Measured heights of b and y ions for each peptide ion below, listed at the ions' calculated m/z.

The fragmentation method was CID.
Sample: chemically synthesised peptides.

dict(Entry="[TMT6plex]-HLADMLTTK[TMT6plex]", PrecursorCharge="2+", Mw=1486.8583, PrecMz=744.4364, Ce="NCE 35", mz_array=[367.229, 376.276, 477.323, 480.313, 551.350, 578.371, 666.377, 691.455, 797.418, 822.496, 910.502, 937.523, 1008.560, 1011.549, 1112.597, 1121.644], intensity_array=[31.0, 15.0, 14.0, 27.0, 18.0, 28.0, 100.0, 24.0, 15.0, 86.0, 18.0, 27.0, 49.0, 5.0, 4.0, 38.0], ann=["b1", "y1", "y2", "b2", "b3", "y3", "b4", "y4", "b5", "y5", "b6", "y6", "y7", "b7", "b8", "y8"])

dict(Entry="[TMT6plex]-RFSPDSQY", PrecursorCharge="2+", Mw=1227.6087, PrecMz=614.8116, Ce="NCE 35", mz_array=[310.140, 359.216, 386.271, 397.172, 416.729, 460.245, 524.275, 533.340, 609.251, 620.372, 696.284, 832.451, 843.352, 919.484, 1047.542], intensity_array=[2.0, 1.0, 2.0, 1.0, 100.0, 7.0, 39.0, 18.0, 3.0, 1.0, 1.0, 7.0, 1.0, 2.0, 2.0], ann=["y2", "b4++", "b1", "y3", "b5++", "b6++", "b7++", "b2", "y5", "b3", "y6", "b5", "y7", "b6", "b7"])

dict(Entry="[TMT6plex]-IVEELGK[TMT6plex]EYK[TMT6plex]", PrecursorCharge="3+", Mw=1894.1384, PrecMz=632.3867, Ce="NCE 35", mz_array=[343.254, 376.276, 442.323, 513.323, 539.339, 541.834, 571.365, 598.376, 614.389, 662.897, 668.382, 678.911, 700.408, 727.419, 760.442, 776.953, 813.492, 870.513, 1082.661], intensity_array=[11.0, 8.0, 6.0, 3.0, 13.0, 12.0, 11.0, 21.0, 15.0, 18.0, 6.0, 21.0, 12.0, 15.0, 7.0, 39.0, 5.0, 100.0, 2.0], ann=["b1", "y1", "b2", "y4++", "y2", "y5++", "b3", "y6++", "b7++", "y7++", "y3", "b8++", "b4", "y8++", "b9++", "y9++", "b5", "b6", "y5"])

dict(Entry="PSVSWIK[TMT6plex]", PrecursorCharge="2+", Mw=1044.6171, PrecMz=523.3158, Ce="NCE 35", mz_array=[185.092, 284.160, 371.193, 376.276, 381.739, 431.273, 474.789, 489.360, 557.272, 670.356, 675.439, 762.471, 861.540, 948.572], intensity_array=[5.0, 9.0, 13.0, 89.0, 1.0, 5.0, 3.0, 100.0, 24.0, 22.0, 41.0, 49.0, 11.0, 3.0], ann=["b2", "b3", "b4", "y1", "y4++", "y5++", "y6++", "y2", "b5", "b6", "y3", "y4", "y5", "y6"])

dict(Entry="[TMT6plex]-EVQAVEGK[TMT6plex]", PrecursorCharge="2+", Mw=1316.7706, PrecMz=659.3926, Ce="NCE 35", mz_array=[331.208, 359.213, 376.276, 430.756, 433.297, 458.281, 480.290, 562.340, 586.340, 732.445, 756.445, 860.504, 885.488, 942.509, 959.572], intensity_array=[23.0, 64.0, 31.0, 21.0, 96.0, 86.0, 5.0, 75.0, 100.0, 56.0, 55.0, 42.0, 62.0, 9.0, 52.0], ann=["y4++", "b1", "y1", "y6++", "y2", "b2", "y7++", "y3", "b3", "y5", "b5", "y6", "b6", "b7", "y7"])

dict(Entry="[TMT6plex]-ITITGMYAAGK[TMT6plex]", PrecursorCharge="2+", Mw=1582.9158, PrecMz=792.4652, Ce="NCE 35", mz_array=[343.254, 369.721, 376.276, 433.297, 444.302, 504.334, 514.276, 557.386, 570.818, 575.371, 621.342, 658.434, 715.455, 738.435, 846.496, 869.475, 926.497, 1009.559, 1027.544, 1080.596, 1140.628, 1151.633, 1208.655, 1241.676], intensity_array=[44.0, 3.0, 42.0, 40.0, 47.0, 41.0, 4.0, 44.0, 5.0, 47.0, 1.0, 45.0, 37.0, 58.0, 41.0, 19.0, 70.0, 38.0, 100.0, 34.0, 27.0, 23.0, 8.0, 81.0], ann=["b1", "y5++", "y1", "y2", "b2", "y3", "y8++", "b3", "y9++", "y4", "y10++", "b4", "b5", "y5", "b6", "y6", "y7", "b7", "y8", "b8", "y9", "b9", "b10", "y10"])

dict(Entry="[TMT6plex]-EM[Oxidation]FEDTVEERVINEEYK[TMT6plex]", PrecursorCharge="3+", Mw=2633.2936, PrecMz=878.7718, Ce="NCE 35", mz_array=[539.339, 640.364, 704.885, 897.386, 926.978, 1065.034], intensity_array=[16.7, 33.3, 100.0, 33.3, 16.7, 16.7], ann=["y2", "y8++", "y9++", "b5", "y13++", "y15++"])

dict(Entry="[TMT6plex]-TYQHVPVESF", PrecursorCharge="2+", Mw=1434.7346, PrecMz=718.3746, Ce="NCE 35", mz_array=[382.161, 429.737, 478.264, 494.281, 527.798, 553.269, 578.282, 592.319, 622.340, 635.835, 677.350, 759.399, 814.409, 858.467, 1054.588], intensity_array=[2.0, 9.0, 3.0, 1.0, 10.0, 2.0, 62.0, 16.0, 7.0, 20.0, 5.0, 14.0, 2.0, 100.0, 2.0], ann=["y3", "b5++", "b6++", "b2", "b7++", "y9++", "y5", "b8++", "b3", "b9++", "y6", "b4", "y7", "b5", "b7"])

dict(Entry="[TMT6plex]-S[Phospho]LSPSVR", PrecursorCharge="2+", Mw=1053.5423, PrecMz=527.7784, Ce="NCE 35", mz_array=[175.119, 229.640, 273.156, 274.187, 329.698, 361.219, 397.169, 458.272, 510.253, 545.304, 597.285, 658.388, 694.337, 781.369, 880.438], intensity_array=[27.0, 1.0, 2.0, 3.0, 4.0, 5.0, 21.0, 100.0, 25.0, 22.0, 12.0, 32.0, 5.0, 10.0, 9.0], ann=["y1", "y4++", "y5++", "y2", "y6++", "y3", "b1", "y4", "b2", "y5", "b3", "y6", "b4", "b5", "b6"])

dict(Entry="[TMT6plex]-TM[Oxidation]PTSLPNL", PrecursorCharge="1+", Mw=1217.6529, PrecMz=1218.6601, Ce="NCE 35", mz_array=[478.253, 676.354, 741.414, 763.386, 876.470, 888.450, 973.523, 1087.566], intensity_array=[5.0, 4.0, 6.0, 18.0, 100.0, 1.0, 1.0, 9.0], ann=["b2", "b4", "y7", "b5", "b6", "y8", "b7", "b8"])

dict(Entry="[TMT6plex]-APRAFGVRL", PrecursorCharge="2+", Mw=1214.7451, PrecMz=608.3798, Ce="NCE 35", mz_array=[301.207, 415.248, 444.293, 458.280, 464.782, 542.833, 554.361, 591.361, 662.398, 772.467, 829.488, 915.552, 928.557], intensity_array=[8.0, 1.0, 2.0, 8.0, 3.0, 100.0, 4.0, 8.0, 6.0, 1.0, 1.0, 4.0, 7.0], ann=["b1", "b6++", "y4", "y8++", "b7++", "b8++", "b3", "y5", "y6", "b5", "b6", "y8", "b7"])

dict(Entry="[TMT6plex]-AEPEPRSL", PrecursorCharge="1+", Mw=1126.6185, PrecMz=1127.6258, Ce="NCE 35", mz_array=[430.250, 472.288, 527.303, 656.345, 698.383, 827.426, 909.499, 996.531], intensity_array=[12.0, 97.0, 1.0, 24.0, 100.0, 2.0, 19.0, 8.0], ann=["b2", "y4", "b3", "b4", "y6", "y7", "b6", "b7"])

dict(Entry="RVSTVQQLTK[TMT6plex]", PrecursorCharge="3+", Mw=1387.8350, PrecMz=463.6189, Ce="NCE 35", mz_array=[239.165, 272.166, 295.707, 336.195, 343.209, 359.737, 376.276, 400.225, 423.766, 444.257, 456.767, 477.323, 507.291, 543.325, 567.340, 590.407, 616.874, 671.383, 718.466, 799.442], intensity_array=[2.8, 5.6, 11.1, 13.9, 2.8, 13.9, 55.6, 38.9, 13.9, 16.7, 47.2, 100.0, 58.3, 19.4, 2.8, 16.7, 8.3, 11.1, 5.6, 11.1], ann=["y2++", "b5++", "y3++", "b6++", "b3", "y4++", "y1", "b7++", "y5++", "b4", "b8++", "y2", "b9++", "b5", "y8++", "y3", "y9++", "b6", "y4", "b7"])

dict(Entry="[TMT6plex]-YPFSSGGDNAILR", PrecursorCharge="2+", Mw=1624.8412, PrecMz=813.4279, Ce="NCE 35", mz_array=[288.203, 393.234, 472.324, 490.286, 568.788, 586.367, 617.315, 637.355, 701.394, 724.387, 758.416, 868.440, 902.469, 925.462, 989.501, 1040.489, 1136.569, 1154.532, 1225.569, 1233.622, 1338.653, 1451.737], intensity_array=[1.0, 38.0, 1.0, 1.0, 1.0, 52.0, 3.0, 6.0, 2.0, 5.0, 2.0, 2.0, 8.0, 1.0, 10.0, 42.0, 3.0, 2.0, 5.0, 100.0, 5.0, 6.0], ann=["y2", "b1", "y4", "b2", "y11++", "y5", "y12++", "b3", "y6", "b4", "y7", "b6", "y9", "b7", "y10", "b8", "y11", "b9", "b10", "y12", "b11", "b12"])